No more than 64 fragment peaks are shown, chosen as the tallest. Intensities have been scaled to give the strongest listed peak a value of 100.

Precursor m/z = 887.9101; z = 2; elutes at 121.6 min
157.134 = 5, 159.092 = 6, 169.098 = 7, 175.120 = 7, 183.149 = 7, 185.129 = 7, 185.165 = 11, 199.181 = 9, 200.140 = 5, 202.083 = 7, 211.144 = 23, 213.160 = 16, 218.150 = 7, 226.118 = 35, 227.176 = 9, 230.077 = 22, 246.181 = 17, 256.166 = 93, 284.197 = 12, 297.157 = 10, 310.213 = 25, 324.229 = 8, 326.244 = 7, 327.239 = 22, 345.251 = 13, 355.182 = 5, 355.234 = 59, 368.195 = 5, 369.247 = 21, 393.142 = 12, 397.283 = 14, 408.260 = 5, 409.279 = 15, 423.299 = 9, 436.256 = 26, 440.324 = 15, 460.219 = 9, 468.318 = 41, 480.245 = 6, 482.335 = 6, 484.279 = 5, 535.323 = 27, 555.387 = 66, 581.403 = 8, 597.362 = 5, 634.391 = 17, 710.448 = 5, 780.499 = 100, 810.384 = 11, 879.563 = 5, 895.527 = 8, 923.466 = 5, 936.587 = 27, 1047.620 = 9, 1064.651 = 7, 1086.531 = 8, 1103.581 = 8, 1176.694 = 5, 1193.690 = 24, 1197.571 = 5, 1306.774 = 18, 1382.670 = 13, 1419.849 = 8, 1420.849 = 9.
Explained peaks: {"218.150": "y2", "480.245": "y4", "810.384": "y7", "923.466": "y8", "1086.531": "y9", "1382.670": "y12", "230.077": "b2", "393.142": "b3", "200.140": "y2-H2O", "1197.571": "y10-NH3", "202.083": "a2"}
Interpretation: NDYPAQYIAC[Carbamidomethyl]VFDAK
Match confidence: very likely
Chemical formula: C80H115N19O25S
Calculated monoisotopic mass: 1773.8032 Da
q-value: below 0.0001
Protein's organism: Cupriavidus metallidurans
Order taken from the database: N1-D2, P4-Q6, A9-V11, F12-D13, A14-K15
Likely co-fragmented peptide: AALVLIEQGVPQPIVVK [z=2] - y2 246.181, b3 256.166, y3 345.251, b4 355.234, b5 468.318, y5 555.387, b6 581.403, b7 710.448, y7 780.499, y8 879.563, b9 895.527, y9 936.587, y10 1064.651, y11 1193.690, y12 1306.774, y13 1419.849

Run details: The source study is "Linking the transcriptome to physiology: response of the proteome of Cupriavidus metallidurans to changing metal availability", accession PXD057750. Biological source: Cupriavidus metallidurans CH34. Sample conditions: medium: Tris-buffered mineral salt medium with sodium gluconate. Digestion enzyme: trypsin. Instrument: Orbitrap Exploris 480, HCD.